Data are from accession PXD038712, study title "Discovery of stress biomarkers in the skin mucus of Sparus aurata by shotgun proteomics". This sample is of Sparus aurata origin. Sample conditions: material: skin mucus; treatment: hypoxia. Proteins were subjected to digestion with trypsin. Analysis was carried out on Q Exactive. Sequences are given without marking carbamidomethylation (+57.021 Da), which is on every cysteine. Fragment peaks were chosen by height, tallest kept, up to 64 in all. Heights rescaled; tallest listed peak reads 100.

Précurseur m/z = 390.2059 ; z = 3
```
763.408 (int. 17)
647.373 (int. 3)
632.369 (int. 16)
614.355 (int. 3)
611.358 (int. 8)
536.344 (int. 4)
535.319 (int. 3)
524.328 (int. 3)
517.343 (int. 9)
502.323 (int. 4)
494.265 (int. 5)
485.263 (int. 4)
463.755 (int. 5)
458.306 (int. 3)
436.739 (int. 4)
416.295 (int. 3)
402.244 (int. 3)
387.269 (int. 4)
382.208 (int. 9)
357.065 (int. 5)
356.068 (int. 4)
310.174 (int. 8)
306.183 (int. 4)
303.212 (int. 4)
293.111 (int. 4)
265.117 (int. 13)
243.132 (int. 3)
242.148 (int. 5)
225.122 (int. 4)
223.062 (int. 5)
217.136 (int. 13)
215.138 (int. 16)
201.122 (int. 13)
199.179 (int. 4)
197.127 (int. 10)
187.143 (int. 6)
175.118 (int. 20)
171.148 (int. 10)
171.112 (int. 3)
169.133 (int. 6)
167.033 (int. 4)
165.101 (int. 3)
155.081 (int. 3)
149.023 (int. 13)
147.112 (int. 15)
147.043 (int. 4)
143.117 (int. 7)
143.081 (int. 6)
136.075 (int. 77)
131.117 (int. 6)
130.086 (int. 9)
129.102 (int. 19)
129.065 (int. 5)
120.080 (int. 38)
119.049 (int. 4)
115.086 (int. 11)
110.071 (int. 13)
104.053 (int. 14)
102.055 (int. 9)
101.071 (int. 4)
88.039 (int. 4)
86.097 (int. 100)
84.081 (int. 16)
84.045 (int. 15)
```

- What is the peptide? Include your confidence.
  * YEIMDTLKR (99%)

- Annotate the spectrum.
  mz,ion
84.045,immonium E-H2O
84.081,immonium K-NH3
86.097,immonium L/I
88.039,immonium D
102.055,immonium E
104.053,immonium M
136.075,immonium Y
175.118,y(1)
187.143,TL-CO internal
197.127,TL-H2O internal
215.138,TL internal
225.122,EI-H2O internal
243.132,EI internal
265.117,a(2)
293.111,b(2)
303.212,y(2)
382.208,y(6)^2+
416.295,y(3)
494.265,y(8)-H2O^2+
517.343,y(4)
614.355,y(5)-H2O
632.369,y(5)
763.408,y(6)
Probably co-isolated: AAVSDISHLVR, charge 3, m/z 389.89; its peaks: b(2) 143.081, b(3) 242.148, y(3) 387.269, y(4) 524.328, y(5) 611.358